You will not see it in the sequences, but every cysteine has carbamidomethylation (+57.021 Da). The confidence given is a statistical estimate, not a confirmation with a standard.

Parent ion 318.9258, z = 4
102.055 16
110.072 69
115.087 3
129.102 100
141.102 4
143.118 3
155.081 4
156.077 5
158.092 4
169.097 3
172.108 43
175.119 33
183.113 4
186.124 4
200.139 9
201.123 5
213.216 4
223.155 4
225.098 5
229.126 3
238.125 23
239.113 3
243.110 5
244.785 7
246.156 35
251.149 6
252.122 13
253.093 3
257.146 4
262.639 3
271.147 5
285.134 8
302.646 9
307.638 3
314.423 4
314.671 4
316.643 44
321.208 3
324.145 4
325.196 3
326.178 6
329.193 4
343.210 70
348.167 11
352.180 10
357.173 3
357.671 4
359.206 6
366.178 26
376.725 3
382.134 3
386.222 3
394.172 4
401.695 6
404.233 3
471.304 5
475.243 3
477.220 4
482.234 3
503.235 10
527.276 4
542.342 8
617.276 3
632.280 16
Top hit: HLDHEVAKPAR (99%)
Chemical formula: C55H89N19O16
Calculated monoisotopic mass: 1271.6735 Da
Cleavages seen: 9 of 10
Taxon: Homo sapiens
Observed mass: 1271.674 Da
Residues whose order the peaks leave open: H1-L2
Assigned peaks: {"102.06": "imm. E", "110.07": "imm. H", "141.10": "internal PA-CO", "158.09": "y1-NH3", "169.10": "internal PA", "172.11": "y3 2+", "175.12": "y1", "200.14": "internal AK", "223.16": "a2", "225.10": "internal DH-CO", "246.16": "y2", "251.15": "b2", "252.12": "b4 2+", "253.09": "internal DH", "307.64": "b5-H2O 2+", "314.42": "p-H2O 4+", "314.67": "p-NH3 4+", "316.64": "b5 2+", "321.21": "y6 2+", "325.20": "y3-H2O", "343.21": "y3", "348.17": "b3-H2O", "357.17": "b6-H2O 2+", "366.18": "b3", "376.73": "y7-H2O 2+", "382.13": "internal DHE", "401.70": "b7 2+", "471.30": "y4", "475.24": "a4", "503.24": "b4", "542.34": "y5", "632.28": "b5"}

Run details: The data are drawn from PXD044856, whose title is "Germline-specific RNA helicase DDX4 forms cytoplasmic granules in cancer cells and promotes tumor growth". Sample source (organism): Homo sapiens. Immunoprecipitation with anti-DDX4 or control IgG; peptides separated on a 15 cm C18 nano-column with a 40 min gradient on Easy-nLC1200 coupled to Q Exactive HF, data-dependent top-10 HCD. Sample conditions: treatment: anti-DDX4 immunoprecipitation; extract: immunoprecipitate. Proteolytic enzyme: trypsin. Ion dissociation was performed by HCD.